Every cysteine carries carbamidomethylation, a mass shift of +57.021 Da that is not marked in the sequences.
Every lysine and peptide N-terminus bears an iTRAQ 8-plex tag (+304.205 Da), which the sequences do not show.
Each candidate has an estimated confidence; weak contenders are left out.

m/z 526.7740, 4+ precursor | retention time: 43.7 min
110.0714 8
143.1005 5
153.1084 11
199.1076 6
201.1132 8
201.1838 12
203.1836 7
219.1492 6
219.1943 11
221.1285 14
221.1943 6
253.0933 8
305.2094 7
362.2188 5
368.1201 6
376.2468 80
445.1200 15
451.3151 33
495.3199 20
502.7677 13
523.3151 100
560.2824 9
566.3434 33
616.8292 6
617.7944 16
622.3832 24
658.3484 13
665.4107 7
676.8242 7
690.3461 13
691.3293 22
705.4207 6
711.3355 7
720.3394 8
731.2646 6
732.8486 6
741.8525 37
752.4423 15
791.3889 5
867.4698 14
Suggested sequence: AFVTFDDHDSVDK (confidence 99%)
PTMs: only the fixed ones | Theoretical neutral mass: 2103.0734 Da | Precursor error: -3.1 ppm | Backbone bonds with an ion: 12 of 12 | Cleavage: one end was not made by the enzyme
Peak annotations:
110.0714	imm(H)
253.0933	DH internal
305.2094	cleaved tag
368.1201	DDH internal
376.2468	b1
451.3151	y1
495.3199	a2
502.7677	y6²⁺
523.3151	b2
560.2824	y7²⁺
566.3434	y2
617.7944	y8²⁺
622.3832	b3
665.4107	y3
676.8242	b9²⁺
691.3293	y9²⁺
705.4207	b4-H2O
711.3355	b10-H2O²⁺
720.3394	b10²⁺
732.8486	y10-H2O²⁺
741.8525	y10²⁺
752.4423	y4
791.3889	y11²⁺
867.4698	y5

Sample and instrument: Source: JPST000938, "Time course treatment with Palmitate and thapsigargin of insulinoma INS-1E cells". The sample under study is from Rattus rattus. Experimental condition: material: INS-1E insulinoma cells; strain: INS-1E. Peptides were generated by digestion with trypsin. Which instrument and fragmentation? LTQ Orbitrap Velos and HCD.